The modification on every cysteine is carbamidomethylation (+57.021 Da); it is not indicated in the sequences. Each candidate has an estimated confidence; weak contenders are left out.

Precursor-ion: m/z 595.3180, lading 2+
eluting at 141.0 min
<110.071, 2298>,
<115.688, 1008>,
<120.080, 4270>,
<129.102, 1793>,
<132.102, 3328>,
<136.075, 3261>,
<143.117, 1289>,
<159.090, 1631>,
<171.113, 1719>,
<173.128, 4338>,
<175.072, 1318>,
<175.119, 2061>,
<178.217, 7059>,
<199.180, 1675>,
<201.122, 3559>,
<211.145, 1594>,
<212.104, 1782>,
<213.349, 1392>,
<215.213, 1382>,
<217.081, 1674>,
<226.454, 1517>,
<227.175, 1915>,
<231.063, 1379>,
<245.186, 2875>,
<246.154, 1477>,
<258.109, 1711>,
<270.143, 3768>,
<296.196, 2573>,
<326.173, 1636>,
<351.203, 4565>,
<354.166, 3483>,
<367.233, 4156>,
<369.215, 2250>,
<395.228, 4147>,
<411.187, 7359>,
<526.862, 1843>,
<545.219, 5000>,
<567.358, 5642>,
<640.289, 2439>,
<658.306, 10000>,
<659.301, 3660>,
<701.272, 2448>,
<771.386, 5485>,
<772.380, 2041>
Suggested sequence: TDEQALLSSIL (confident)
Modifications: none
Theoretical neutral mass: 1188.6238 Da
Mass error: -2.0 ppm
Share of listed intensity explained: 25%
Bond coverage: 6 of 10
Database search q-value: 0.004
Protein's organism: Homo sapiens
Observed mass: 1188.621 Da
Labelled peaks: y1 (132.102) | b2 (217.081) | y2-H2O (227.175) | y2 (245.186) | b5 (545.219) | b6-H2O (640.289) | b6 (658.306) | b7 (771.386)

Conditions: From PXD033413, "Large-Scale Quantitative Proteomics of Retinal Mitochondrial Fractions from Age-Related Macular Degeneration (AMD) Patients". Taxon: Homo sapiens. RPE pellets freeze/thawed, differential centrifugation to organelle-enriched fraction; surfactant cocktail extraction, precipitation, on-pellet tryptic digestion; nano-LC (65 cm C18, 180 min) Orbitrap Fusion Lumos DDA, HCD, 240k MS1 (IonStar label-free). The sample: material: retinal pigment epithelium, organelle-enriched fraction; clinical group: early AMD (Minnesota Grading System stage 2). The sample was digested using trypsin. The instrument in this experiment was Orbitrap Fusion Lumos.